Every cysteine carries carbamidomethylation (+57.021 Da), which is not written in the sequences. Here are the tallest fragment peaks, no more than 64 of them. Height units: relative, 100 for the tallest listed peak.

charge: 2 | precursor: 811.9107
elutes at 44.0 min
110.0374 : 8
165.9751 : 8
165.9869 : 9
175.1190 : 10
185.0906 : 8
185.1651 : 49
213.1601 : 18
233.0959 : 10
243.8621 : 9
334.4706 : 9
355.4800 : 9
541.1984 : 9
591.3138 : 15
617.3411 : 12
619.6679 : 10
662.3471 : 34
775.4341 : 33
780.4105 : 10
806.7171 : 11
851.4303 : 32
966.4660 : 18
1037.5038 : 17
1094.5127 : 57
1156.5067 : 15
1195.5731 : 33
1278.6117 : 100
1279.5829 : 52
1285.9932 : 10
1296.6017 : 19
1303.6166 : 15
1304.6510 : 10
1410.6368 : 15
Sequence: VLNTTGADAYNLGTGR (0.99)
Mods: none | Bonds covered: 10 of 15 | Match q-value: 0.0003 | Species: Bacillus amyloliquefaciens | Order taken from the database: V1-L2, N11-G15
Interpreted peaks: y1 = 175.1190; a2 = 185.1651; b2 = 213.1601; y6 = 617.3411; y7 = 780.4105; y8 = 851.4303; y9 = 966.4660; y10 = 1037.5038; y11 = 1094.5127; y12 = 1195.5731; y13-H2O = 1278.6117; y13-NH3 = 1279.5829; y13 = 1296.6017; y14 = 1410.6368

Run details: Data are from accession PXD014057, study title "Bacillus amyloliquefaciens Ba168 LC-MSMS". Sample species: Bacillus amyloliquefaciens. Recorded for this sample: strain: Ba168 (CGMCC 6462); material: culture supernatant proteins; medium: inorganic nitrogen medium (glucose, ammonium sulfate); time: 72 h; extract: ammonium sulfate precipitate, tryptic digest. The digest was prepared with trypsin. Source instrument: Q Exactive.